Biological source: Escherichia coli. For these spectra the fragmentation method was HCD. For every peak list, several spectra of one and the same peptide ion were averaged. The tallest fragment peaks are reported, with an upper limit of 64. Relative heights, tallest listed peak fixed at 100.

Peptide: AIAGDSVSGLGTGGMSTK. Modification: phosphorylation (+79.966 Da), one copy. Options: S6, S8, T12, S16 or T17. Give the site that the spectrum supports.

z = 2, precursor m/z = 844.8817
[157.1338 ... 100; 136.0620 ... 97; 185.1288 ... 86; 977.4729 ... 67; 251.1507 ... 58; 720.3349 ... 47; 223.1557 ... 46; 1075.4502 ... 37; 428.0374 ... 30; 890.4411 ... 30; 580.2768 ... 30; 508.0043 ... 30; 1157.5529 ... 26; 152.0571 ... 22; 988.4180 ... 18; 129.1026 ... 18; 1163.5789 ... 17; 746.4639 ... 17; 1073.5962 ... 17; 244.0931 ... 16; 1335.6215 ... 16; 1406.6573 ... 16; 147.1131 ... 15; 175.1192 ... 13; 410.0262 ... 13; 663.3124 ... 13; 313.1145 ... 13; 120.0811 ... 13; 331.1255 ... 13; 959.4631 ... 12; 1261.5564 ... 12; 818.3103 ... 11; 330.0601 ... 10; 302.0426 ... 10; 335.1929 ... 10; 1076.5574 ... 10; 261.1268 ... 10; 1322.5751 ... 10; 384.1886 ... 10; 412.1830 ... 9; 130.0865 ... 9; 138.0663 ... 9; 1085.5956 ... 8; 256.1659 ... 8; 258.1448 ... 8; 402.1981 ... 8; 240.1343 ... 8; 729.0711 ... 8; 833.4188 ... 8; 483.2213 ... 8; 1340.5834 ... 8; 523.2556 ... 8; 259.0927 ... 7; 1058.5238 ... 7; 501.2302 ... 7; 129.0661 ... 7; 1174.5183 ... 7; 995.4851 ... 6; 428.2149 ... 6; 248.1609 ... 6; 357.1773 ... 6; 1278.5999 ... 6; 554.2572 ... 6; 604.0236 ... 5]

Evidence: y8 at 818.3103 and y10 at 988.4180. Fits T12. Does not fit S8. Supporting ion data: y3 at 335.1929, y5 at 523.2556 and y6 at 580.2768. Fit: T12, not S16. Looking at y3 at 335.1929, y5 at 523.2556 and y6 at 580.2768, the match is with T12, not with T17. The modification sits at T12, so the peptide is AIAGDSVSGLGT(+79.97)GGMSTK.

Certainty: 0.99
Matched peaks: 147.1131 -> y1; 248.1609 -> y2; 335.1929 -> y3; 523.2556 -> y5; 580.2768 -> y6; 818.3103 -> y8; 988.4180 -> y10; 1075.4502 -> y11; 1174.5183 -> y12; 1261.5564 -> y13; 185.1288 -> b2; 256.1659 -> b3; 428.2149 -> b5; 129.1026 -> y1-H2O; 130.0865 -> y1-NH3; 663.3124 -> y7-H3PO4; 720.3349 -> y8-H3PO4; 833.4188 -> y9-H3PO4; 890.4411 -> y10-H3PO4; 977.4729 -> y11-H3PO4; 1163.5789 -> y13-H3PO4; 1278.5999 -> y14-H3PO4; 1335.6215 -> y15-H3PO4; 1406.6573 -> y16-H3PO4; 157.1338 -> a2; 129.0661 -> int AG; 240.1343 -> int SGL-H2O; 244.0931 -> int AGD; 258.1448 -> int SGL; 331.1255 -> int AGDS; 357.1773 -> int IAGD